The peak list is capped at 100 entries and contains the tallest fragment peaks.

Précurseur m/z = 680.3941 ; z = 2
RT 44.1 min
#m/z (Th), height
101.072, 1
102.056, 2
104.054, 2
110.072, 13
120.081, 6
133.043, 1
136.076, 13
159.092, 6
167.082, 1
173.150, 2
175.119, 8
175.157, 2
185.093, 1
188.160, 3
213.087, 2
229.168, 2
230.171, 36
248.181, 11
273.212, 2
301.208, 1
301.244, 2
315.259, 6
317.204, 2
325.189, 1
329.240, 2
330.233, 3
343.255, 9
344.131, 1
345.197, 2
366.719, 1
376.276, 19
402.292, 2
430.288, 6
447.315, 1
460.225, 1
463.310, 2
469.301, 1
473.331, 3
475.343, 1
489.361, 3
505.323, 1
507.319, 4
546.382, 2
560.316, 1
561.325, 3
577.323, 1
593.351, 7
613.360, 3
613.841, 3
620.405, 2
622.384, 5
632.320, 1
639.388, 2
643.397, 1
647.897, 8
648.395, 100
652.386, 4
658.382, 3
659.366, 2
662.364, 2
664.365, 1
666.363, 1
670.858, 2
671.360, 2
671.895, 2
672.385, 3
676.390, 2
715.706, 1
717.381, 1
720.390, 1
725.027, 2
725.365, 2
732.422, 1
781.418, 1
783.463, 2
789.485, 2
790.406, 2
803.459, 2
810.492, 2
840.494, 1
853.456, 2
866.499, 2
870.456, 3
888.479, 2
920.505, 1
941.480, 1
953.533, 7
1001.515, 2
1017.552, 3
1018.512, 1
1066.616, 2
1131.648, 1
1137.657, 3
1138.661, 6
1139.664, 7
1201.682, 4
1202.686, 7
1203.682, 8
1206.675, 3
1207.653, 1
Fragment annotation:
prec-64^2+	648.395
intact tag	230.171
y1	376.276
Y immonium	136.076
b1	343.255
y6-64	953.533
a1	315.259
b2	430.288
y2	507.319
y3	620.405
y4	783.463
y5-64	866.499
M immonium	104.054
b4-64	676.390
a2	402.292
b3	577.323
Interpretation: (+229.16)-ISM(+15.99)YLMK(+229.16)
Reliability: 0.99
Mods: a TMT 6/10/11-plex tag on the N-terminus, oxidation on M3 and a TMT 6/10/11-plex tag on K7 | Share of listed intensity explained: 48% | Bond coverage: 6 of 6 | Source protein: Sulfide:quinone oxidoreductase, mitochondrial (Sqor, A0A9K3Y7D1) | Location: 412-418 | Precursor neutral mass: 1358.774 Da

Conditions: This one is from Rattus norvegicus. Conditions of this sample: material: adenohypophysis; multiplexed conditions: negative control and GnRH (gonadorelin) treated. Protease: trypsin. MS instrument: Q Exactive HF | fragmentation: HCD.